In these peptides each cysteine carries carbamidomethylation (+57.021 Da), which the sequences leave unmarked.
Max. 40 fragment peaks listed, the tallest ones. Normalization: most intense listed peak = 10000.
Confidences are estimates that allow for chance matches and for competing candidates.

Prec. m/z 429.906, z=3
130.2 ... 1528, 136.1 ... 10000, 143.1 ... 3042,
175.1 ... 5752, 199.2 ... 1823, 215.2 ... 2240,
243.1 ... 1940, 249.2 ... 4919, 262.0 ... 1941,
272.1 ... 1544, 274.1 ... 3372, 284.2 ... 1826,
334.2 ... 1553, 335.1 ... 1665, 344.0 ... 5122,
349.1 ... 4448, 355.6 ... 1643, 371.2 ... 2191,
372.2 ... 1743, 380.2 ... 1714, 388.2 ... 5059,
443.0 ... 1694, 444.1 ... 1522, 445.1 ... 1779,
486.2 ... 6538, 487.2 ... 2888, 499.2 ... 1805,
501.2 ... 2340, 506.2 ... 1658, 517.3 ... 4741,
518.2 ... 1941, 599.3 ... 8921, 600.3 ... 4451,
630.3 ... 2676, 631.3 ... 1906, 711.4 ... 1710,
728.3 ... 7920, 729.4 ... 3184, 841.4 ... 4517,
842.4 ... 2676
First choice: LYGLLEIHSSR
ID confidence: 0.99
Next best: none
Chemical formula: C58H94N16O17
Bond coverage: 9 of 10
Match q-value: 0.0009
Protein: Microcompartments protein (Tery_3396, Q10Z27)
Location: 71-81
Protein's organism: Trichodesmium erythraeum
Measured neutral mass: 1286.696 Da
Residues the ladder does not order: L1-Y2
Ion assignments:
136.1,imm(Y)
175.1,y1
249.2,a2
262.0,y2
334.2,b3
349.1,y3
355.6,y6-H2O++
486.2,y4
487.2,y4 isotope
506.2,y9++
599.3,y5
600.3,y5 isotope
728.3,y6
729.4,y6 isotope
841.4,y7
842.4,y7 isotope

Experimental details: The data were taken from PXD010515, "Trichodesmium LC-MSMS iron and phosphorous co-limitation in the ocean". Derived from Trichodesmium erythraeum IMS101. The sample: strain: IMS101. Digestion protease: trypsin. Acquisition instrument: Orbitrap Fusion. Low-resolution MS/MS; allow 0.5 m/z on fragment masses.